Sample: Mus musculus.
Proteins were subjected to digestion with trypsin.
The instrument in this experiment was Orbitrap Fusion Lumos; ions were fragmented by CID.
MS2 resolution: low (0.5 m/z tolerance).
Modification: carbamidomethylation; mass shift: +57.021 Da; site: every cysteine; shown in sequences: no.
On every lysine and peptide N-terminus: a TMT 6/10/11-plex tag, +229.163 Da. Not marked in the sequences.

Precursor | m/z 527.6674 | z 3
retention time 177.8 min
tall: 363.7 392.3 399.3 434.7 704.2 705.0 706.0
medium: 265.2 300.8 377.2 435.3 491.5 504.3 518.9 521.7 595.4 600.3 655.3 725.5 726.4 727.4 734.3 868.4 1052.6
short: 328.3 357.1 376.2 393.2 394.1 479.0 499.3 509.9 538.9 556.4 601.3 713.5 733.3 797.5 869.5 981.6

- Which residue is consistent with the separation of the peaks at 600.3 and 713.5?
  Taking the difference yields 113.2, in agreement with leucine or isoleucine (L/I), residue mass 113.1.

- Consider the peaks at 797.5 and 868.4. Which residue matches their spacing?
  The gap is 70.9, which matches alanine (A), residue mass 71.0.

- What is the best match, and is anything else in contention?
  VVAGVAAALAH(+15.99)K
Reliability: 90%
Also possible: nothing close

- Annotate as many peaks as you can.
  399.3 → b7++
434.7 → b8++
363.7 → b6++
600.3 → y3
868.4 → b8
491.5 → b9++
726.4 → b6
300.8 → y3++
265.2 → y2++
521.7 → parent-H2O+++
655.3 → b5
1052.6 → b10
727.4 → b6 M+1
869.5 → b8 M+1
713.5 → y4
981.6 → b9
376.2 → y1
556.4 → b4
601.3 → y3 M+1
797.5 → b7
357.1 → y4++
499.3 → b3
328.3 → b5++

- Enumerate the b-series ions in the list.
  b3, b4, b5, b6, b7, b8, b9 and b10.

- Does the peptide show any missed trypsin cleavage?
  Zero missed sites.

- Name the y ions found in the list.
  y1, y2, y3 and y4.

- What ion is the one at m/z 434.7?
  m/z 434.7, ion b8++, the first 8 residues (VVAGVAAA), charge 2+.